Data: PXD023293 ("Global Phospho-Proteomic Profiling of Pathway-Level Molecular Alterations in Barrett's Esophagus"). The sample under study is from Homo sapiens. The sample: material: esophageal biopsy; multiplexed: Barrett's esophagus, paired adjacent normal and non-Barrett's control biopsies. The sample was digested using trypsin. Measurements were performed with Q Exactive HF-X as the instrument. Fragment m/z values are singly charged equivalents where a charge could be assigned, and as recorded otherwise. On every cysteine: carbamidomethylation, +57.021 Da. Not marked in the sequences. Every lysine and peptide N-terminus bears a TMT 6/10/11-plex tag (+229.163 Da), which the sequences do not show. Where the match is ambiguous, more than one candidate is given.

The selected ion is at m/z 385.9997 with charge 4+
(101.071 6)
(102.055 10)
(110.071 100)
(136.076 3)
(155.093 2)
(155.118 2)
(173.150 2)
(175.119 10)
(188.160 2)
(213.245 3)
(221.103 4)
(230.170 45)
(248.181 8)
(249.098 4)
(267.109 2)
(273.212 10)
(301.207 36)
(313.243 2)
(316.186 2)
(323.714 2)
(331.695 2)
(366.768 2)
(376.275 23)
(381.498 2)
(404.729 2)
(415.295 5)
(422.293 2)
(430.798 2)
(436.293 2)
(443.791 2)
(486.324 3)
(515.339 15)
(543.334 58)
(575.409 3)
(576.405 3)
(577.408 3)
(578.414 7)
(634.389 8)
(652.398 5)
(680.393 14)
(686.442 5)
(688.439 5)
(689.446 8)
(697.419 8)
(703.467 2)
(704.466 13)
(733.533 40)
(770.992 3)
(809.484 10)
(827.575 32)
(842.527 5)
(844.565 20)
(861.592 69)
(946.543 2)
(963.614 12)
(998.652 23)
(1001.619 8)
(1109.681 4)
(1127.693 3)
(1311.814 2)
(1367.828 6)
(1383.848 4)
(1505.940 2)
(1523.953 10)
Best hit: ALEHQKK - high, 99%
Formula: C61[13C]12H124N15[15N]3O17
Theoretical neutral mass: 1539.9705 Da
Share of listed intensity explained: 70%
Bonds covered: 6 of 6
Protein: Programmed cell death protein 10 (PDCD10, Q9BUL8)
Residues: 159-165
Neutral mass: 1539.970 Da
Stretches of unproven order: none
Labelled peaks:
- Imm-Q, 101.071
- Imm-E, 102.055
- Imm-H, 110.071
- cleaved tag, 230.170
- int EH-H2O, 249.098
- int EH, 267.109
- a1, 273.212
- b1, 301.207
- b4-H2O 2+, 331.695
- y1, 376.275
- parent-H2O 4+, 381.498
- b5 2+, 404.729
- int QK, 486.324
- a3, 515.339
- b3, 543.334
- a4, 652.398
- b4, 680.393
- y2, 733.533
- parent 2+, 770.992
- y3-NH3, 844.565
- y3, 861.592
- y4, 998.652
- y5-H2O, 1109.681
- y5, 1127.693